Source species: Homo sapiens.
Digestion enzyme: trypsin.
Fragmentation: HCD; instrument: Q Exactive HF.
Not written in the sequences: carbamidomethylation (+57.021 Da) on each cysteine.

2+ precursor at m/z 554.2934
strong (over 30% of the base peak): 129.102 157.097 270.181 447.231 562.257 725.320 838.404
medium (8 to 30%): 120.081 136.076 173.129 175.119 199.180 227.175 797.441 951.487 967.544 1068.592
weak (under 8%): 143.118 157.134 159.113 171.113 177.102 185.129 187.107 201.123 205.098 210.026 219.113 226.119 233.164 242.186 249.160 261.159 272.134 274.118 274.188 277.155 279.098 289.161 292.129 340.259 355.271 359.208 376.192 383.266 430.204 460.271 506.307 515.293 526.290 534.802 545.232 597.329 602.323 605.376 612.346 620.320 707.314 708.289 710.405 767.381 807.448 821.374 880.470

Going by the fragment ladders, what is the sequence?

Since the precursor at m/z 554.2934 has charge 2+, its neutral mass is 1106.572 Da.

y ions read from the C-terminal end; the starting point is water plus a proton (19.018):
y1 175.119: +156.101 = R
y2 289.161: +114.042 = N
y3 376.192: +87.031 = S
y4 447.231: +71.039 = A
y5 562.257: +115.026 = D
y6 725.320: +163.063 = Y
y7 838.404: +113.084 = L/I
y8 951.487: +113.083 = L/I
The whole peptide (MH+) lies 156.09 above the last y ion, matching a gap consistent with R, or G + V

Take a proton (1.007) as the start and read the b series from the N-terminus:
b? 157.097: +156.090 = a gap consistent with R, or G + V
b? 270.181: +113.084 = L/I
b? 383.266: +113.085 = L/I

Putting the steps together: [156.090 Da]LLYDASNR. This is not a full sequence. I and L are not distinguished.

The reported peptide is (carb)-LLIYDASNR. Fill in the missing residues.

156.090 Da is (carb)-L, whose residues add up to 156.090.
Whole peptide: calculated 1106.572 Da, measured 1106.572.

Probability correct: 90%
Annotated peaks: 129.102: a1; 136.076: immonium Y; 157.097: b1; 175.119: y1; 199.180: LI-CO internal; 227.175: LI internal; 242.186: a2; 249.160: IY-CO internal; 270.181: b2; 272.134: y2-NH3; 277.155: IY internal; 279.098: YD internal; 289.161: y2; 355.271: a3; 376.192: y3; 383.266: b3; 430.204: y4-NH3; 447.231: y4; 545.232: y5-NH3; 562.257: y5; 707.314: y6-H2O; 708.289: y6-NH3; 725.320: y6; 821.374: y7-NH3; 838.404: y7; 951.487: y8